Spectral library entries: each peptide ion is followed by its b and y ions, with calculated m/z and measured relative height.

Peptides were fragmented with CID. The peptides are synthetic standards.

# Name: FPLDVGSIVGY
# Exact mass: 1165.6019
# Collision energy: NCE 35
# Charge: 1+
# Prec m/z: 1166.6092
(928.514, 100) = b(9)
(829.445, 87) = b(8)
(473.239, 41) = b(4)
(985.535, 37) = b(10)
(572.308, 36) = b(5)
(629.329, 23) = b(6)
(716.361, 20) = b(7)
(694.377, 19) = y(7)
(538.287, 9) = y(5)
(809.404, 8) = y(8)
(1019.541, 7) = y(10)
(595.309, 5) = y(6)
(922.488, 4) = y(9)
(358.213, 3) = b(3)
(451.255, 1) = y(4)
(338.171, 1) = y(3)

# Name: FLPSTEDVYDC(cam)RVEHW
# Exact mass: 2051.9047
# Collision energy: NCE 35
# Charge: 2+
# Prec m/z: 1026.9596
(896.883, 100) = y(14)^2+
(886.399, 45) = y(6)
(924.915, 39) = b(15)^2+
(1164.489, 23) = y(8)
(1263.557, 19) = y(9)
(1001.426, 10) = y(7)
(1378.584, 10) = y(10)
(1711.763, 8) = b(14)
(1167.520, 8) = b(10)
(804.841, 6) = y(12)^2+
(953.425, 6) = y(15)^2+
(1792.760, 6) = y(14)
(889.430, 6) = b(8)
(726.368, 5) = y(5)
(342.156, 5) = y(2)
(1507.627, 4) = y(11)
(848.357, 3) = y(13)^2+
(1582.721, 3) = b(13)
(1608.675, 3) = y(12)
(1483.652, 2) = b(12)
(754.317, 2) = y(11)^2+
(790.362, 2) = b(7)
(1695.707, 2) = y(13)
(471.199, 2) = y(3)
(570.267, 2) = y(4)
(1052.494, 1) = b(9)
(675.335, 1) = b(6)
(632.282, 1) = y(9)^2+
(856.385, 1) = b(14)^2+
(689.796, 1) = y(10)^2+
(546.292, 1) = b(5)
(445.245, 1) = b(4)
(1327.551, 1) = b(11)
(742.330, 1) = b(12)^2+
(582.748, 1) = y(8)^2+
(358.213, 1) = b(3)
(1848.822, 1) = b(15)

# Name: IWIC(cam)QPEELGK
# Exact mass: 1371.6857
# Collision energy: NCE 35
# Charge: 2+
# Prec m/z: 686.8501
(1073.530, 100) = y(9)
(960.445, 71) = y(8)
(672.356, 44) = y(6)
(300.171, 43) = b(2)
(630.308, 24) = y(10)^2+
(800.415, 19) = y(7)
(537.268, 18) = y(9)^2+
(1169.566, 12) = b(9)
(701.344, 11) = b(5)
(413.255, 11) = b(3)
(1056.482, 9) = b(8)
(573.285, 8) = b(4)
(317.218, 5) = y(3)
(927.439, 4) = b(7)
(446.261, 4) = y(4)
(798.397, 3) = b(6)
(1226.587, 2) = b(10)
(204.134, 2) = y(2)
(480.726, 2) = y(8)^2+
(575.304, 2) = y(5)
(1259.609, 1) = y(10)
(288.155, 1) = y(5)^2+

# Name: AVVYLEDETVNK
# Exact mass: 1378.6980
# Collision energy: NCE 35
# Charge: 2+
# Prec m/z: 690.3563
(834.384, 100) = y(7)
(605.304, 90) = y(10)^2+
(1110.531, 87) = y(9)
(947.468, 61) = y(8)
(546.329, 53) = b(5)
(705.341, 43) = y(6)
(461.272, 36) = y(4)
(919.441, 34) = b(8)
(675.371, 33) = b(6)
(1209.600, 33) = y(10)
(261.156, 27) = y(2)
(1020.488, 24) = b(9)
(433.245, 21) = b(4)
(270.181, 21) = b(3)
(1119.557, 21) = b(10)
(360.224, 16) = y(3)
(1233.600, 15) = b(11)
(555.769, 10) = y(9)^2+
(590.314, 10) = y(5)
(790.398, 10) = b(7)
(474.238, 1) = y(8)^2+
(654.838, 1) = y(11)^2+
(417.696, 1) = y(7)^2+